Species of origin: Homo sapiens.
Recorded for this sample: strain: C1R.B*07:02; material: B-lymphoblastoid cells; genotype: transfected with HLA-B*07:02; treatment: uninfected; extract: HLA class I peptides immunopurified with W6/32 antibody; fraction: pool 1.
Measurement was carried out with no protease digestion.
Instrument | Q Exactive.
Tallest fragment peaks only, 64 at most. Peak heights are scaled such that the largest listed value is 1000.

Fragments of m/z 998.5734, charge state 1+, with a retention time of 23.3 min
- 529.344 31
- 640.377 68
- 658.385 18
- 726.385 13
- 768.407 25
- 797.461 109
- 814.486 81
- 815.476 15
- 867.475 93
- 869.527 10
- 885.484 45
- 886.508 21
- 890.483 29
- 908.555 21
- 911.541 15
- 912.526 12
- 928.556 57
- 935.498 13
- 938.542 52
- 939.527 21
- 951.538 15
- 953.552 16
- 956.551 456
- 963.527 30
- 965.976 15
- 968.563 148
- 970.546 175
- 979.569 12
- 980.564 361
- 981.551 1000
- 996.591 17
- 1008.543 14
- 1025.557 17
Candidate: SPREAARVL
ID confidence: 0.99
PTMs: none | Chemical formula: C42H75N15O13 | Monoisotopic mass: 997.5669 Da | Precursor mass error: -0.8 ppm | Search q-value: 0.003 | Protein match: Peroxisomal leader peptide-processing protease (TYSND1, Q2T9J0) | Protein positions: 374-382 | Order taken from the database: A5-R7
Assignments:
- 529.344 31 "y5"
- 640.377 68 "y6-H2O"
- 658.385 18 "y6"
- 726.385 13 "none"
- 768.407 25 "b7"
- 797.461 109 "y7-NH3"
- 814.486 81 "y7"
- 815.476 15 "none"
- 867.475 93 "b8"
- 869.527 10 "none"
- 885.484 45 "none"
- 886.508 21 "none"
- 890.483 29 "none"
- 908.555 21 "none"
- 911.541 15 "y8"
- 912.526 12 "none"
- 928.556 57 "none"
- 935.498 13 "none"
- 938.542 52 "none"
- 939.527 21 "none"
- 951.538 15 "none"
- 953.552 16 "none"
- 956.551 456 "none"
- 963.527 30 "none"
- 965.976 15 "none"
- 968.563 148 "none"
- 970.546 175 "none"
- 979.569 12 "none"
- 980.564 361 "precursor-H2O"
- 981.551 1000 "precursor-NH3"
- 996.591 17 "none"
- 1008.543 14 "none"
- 1025.557 17 "none"